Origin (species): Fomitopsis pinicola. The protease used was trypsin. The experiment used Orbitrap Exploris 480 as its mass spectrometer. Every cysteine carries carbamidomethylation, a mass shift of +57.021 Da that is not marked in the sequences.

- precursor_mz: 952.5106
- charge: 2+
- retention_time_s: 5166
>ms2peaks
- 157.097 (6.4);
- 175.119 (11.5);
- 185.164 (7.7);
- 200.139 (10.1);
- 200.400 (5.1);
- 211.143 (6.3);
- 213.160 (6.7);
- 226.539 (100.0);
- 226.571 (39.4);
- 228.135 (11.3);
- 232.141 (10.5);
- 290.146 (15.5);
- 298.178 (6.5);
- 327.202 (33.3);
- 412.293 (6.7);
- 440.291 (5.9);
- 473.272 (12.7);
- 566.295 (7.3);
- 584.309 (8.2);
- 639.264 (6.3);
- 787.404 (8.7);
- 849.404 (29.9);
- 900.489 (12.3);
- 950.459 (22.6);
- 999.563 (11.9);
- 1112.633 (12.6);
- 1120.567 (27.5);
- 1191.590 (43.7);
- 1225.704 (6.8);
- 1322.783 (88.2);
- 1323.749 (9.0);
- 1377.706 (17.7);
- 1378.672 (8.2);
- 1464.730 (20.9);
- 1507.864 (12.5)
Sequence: VINISSVAGLTPIAYDDR [near certain]
Mods: none | Formula: C84H138N22O28 | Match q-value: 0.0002 | Protein match: NAD-binding protein (FOMPIDRAFT_76463, S8FUQ4) | Residues: 152-169 | Residues the ladder does not order: V1-I2, S6-V7, G9-L10, P12-I13, A14-D16
Peak labels:
mz,ion
175.119,y_1
185.164,a_2
213.160,b_2
228.135,internal VAG
290.146,y_2
327.202,b_3
412.293,a_4
440.291,b_4
639.264,y_5
849.404,y_7
950.459,y_8
1120.567,y_10
1191.590,y_11
1377.706,y_13
1464.730,y_14